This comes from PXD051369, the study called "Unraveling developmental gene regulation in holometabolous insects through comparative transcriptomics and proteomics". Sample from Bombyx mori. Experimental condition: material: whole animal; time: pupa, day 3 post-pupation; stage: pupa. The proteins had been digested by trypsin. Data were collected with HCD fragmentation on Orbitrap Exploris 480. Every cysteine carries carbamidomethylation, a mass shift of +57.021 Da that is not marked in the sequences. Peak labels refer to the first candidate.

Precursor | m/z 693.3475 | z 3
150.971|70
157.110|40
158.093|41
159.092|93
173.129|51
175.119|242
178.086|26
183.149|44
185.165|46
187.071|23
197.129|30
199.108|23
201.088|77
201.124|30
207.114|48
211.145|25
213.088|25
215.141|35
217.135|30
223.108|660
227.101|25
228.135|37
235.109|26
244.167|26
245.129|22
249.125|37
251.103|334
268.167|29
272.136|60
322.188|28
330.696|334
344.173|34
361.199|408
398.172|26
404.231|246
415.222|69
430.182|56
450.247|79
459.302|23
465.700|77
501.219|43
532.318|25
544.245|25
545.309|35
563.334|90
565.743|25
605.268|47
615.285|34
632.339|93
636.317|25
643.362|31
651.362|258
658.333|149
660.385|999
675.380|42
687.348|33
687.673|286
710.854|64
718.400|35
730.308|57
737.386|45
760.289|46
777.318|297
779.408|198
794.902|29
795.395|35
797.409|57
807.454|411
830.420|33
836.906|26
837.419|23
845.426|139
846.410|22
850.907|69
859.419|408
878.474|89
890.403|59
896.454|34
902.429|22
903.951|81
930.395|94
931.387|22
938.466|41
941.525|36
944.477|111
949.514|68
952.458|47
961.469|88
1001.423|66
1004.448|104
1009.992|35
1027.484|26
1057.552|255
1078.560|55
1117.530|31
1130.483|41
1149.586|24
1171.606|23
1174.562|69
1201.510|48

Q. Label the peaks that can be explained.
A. y1-H2O 157.11; y1-NH3 158.09; W immonium 159.09; y1 175.12; b2 272.14; y2-NH3 344.17; y2 361.20; b5 605.27; y10²⁺ 651.36; y5 658.33; parent-H2O³⁺ 687.35; parent-NH3³⁺ 687.67; b12²⁺ 710.85; y12²⁺ 737.39; b7-NH3 760.29; b7 777.32; b14²⁺ 794.90; y6-NH3 797.41; y14²⁺ 830.42; b15-NH3²⁺ 850.91; b15²⁺ 859.42; b8 890.40; y15²⁺ 903.95; y7-NH3 944.48; b16²⁺ 952.46; y16²⁺ 961.47; b9 1004.45; y8-NH3 1057.55; b10 1117.53; y9-NH3 1171.61

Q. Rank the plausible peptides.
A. RDFGEGDLNIFRPAEWR
Estimated confidence: almost certain
Probable second peptide in the scan: RSDANADEAAEAVFSELQR/3 at m/z 693.66, with b5 544.25; y4 545.31; b6 615.29; y5 632.34; b7 730.31; y6 779.41; y7 878.47; b9 930.40; y8 949.51; y9 1078.56; y10 1149.59; b12 1201.51